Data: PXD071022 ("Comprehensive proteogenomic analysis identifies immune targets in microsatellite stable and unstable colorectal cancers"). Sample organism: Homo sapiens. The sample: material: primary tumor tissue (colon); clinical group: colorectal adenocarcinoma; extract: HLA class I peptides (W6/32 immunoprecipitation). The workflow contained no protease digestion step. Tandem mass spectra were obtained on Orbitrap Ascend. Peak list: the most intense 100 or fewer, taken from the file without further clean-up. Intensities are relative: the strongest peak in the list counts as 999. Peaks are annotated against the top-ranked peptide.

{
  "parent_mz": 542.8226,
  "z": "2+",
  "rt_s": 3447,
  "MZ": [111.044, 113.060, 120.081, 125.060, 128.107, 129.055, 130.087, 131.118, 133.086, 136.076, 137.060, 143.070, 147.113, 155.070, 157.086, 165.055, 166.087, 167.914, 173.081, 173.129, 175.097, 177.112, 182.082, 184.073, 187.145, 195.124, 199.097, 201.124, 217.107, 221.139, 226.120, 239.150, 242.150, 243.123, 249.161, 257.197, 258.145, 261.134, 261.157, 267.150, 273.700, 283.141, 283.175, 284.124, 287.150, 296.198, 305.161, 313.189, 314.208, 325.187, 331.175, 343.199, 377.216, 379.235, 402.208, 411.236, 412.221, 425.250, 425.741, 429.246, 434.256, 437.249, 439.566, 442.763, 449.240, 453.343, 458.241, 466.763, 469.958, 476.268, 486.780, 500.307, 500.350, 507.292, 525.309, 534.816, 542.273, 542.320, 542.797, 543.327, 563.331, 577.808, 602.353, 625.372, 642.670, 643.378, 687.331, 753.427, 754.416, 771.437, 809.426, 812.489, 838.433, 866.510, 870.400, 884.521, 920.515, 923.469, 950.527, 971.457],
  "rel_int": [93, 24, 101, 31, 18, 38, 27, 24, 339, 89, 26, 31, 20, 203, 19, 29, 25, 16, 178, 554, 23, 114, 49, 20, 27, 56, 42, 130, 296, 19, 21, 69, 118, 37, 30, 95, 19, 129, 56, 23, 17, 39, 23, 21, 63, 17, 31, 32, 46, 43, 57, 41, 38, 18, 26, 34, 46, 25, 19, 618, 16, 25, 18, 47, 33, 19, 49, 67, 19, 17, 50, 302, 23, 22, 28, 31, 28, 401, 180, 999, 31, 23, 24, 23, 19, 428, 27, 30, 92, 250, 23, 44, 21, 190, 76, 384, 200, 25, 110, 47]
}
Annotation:
m/z 147.113: y_1
m/z 261.157: y_2
m/z 429.246: y_4
m/z 643.378: y_6
m/z 771.437: y_7
m/z 884.521: y_8
m/z 442.763: y_8 2+
m/z 201.124: b_2
m/z 314.208: b_3
m/z 130.087: y_1-NH3
m/z 411.236: y_4-H2O
m/z 412.221: y_4-NH3
m/z 625.372: y_6-H2O
m/z 313.189: y_6-H2O 2+
m/z 753.427: y_7-H2O
m/z 754.416: y_7-NH3
m/z 377.216: y_7-H2O 2+
m/z 866.510: y_8-H2O
m/z 434.256: y_8-NH3 2+
m/z 296.198: b_3-H2O
m/z 525.309: b_5-H2O
m/z 920.515: b_9-H2O
m/z 173.129: a_2
m/z 242.150: int(LQ)
m/z 283.141: int(PAN)
m/z 325.187: int(LQT-H2O)
m/z 343.199: int(LQT)
Sequence: SILQTIPANK, probability 99%
Modified residues: none; Elemental formula: C48H85N13O15; Theoretical neutral mass: 1083.6288 Da; Mass error: +1.7 ppm; Matched intensity: 40%; Bonds covered: 6 of 9; From protein: E3 ubiquitin-protein ligase CBL-C (CBLC, Q9ULV8); Residues: 283-292; Precursor neutral mass: 1083.631 Da